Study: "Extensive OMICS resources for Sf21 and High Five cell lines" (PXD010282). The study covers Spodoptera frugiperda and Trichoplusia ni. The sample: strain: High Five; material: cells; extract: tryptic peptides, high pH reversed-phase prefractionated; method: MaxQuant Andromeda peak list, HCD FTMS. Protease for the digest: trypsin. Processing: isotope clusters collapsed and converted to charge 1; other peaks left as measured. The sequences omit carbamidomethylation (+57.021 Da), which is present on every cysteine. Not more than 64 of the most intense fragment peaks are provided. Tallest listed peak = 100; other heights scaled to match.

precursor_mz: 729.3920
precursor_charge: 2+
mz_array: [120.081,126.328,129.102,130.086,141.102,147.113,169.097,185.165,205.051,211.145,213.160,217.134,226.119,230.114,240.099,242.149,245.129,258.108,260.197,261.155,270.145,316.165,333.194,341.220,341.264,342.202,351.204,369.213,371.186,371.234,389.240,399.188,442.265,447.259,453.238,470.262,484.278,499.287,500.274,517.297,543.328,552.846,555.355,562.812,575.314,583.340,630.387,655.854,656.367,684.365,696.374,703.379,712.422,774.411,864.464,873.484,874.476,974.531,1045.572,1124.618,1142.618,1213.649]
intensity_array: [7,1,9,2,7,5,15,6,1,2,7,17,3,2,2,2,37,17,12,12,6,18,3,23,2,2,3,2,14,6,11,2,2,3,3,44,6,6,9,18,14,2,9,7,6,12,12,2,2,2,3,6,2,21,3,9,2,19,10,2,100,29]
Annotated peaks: 147.113 is y_1 +K; 261.155 is y_2 +N; 447.259 is y_4 +SV; 575.314 is y_5 +Q; 703.379 is y_6 +Q; 774.411 is y_7 +A; 873.484 is y_8 +V; 974.531 is y_9 +T; 1045.572 is y_10 +A; 1142.618 is y_11 +P; 1213.649 is y_12 +A; 655.854 is y_13²⁺ +P; 245.129 is b_2 +FP; 316.165 is b_3 +A; 684.365 is b_7; 129.102 is y_1-H2O; 130.086 is y_1-NH3; 1124.618 is y_11-H2O; 562.812 is y_11-H2O²⁺; 217.134 is a_2; 141.102 is int. PA-CO; 169.097 is int. PA; 270.145 is int. PAT; 369.213 is int. PATV; 120.081 is Imm-F
Possible sequences:
1. FPAPATVAQQSVNK [99%]
Formula: C65H104N18O20 | Error: +1.4 ppm | Explained intensity: 57% | Bond coverage: 12 of 13 | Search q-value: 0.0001 | Precursor neutral mass: 1456.769 Da | Residues the ladder does not order: S11-V12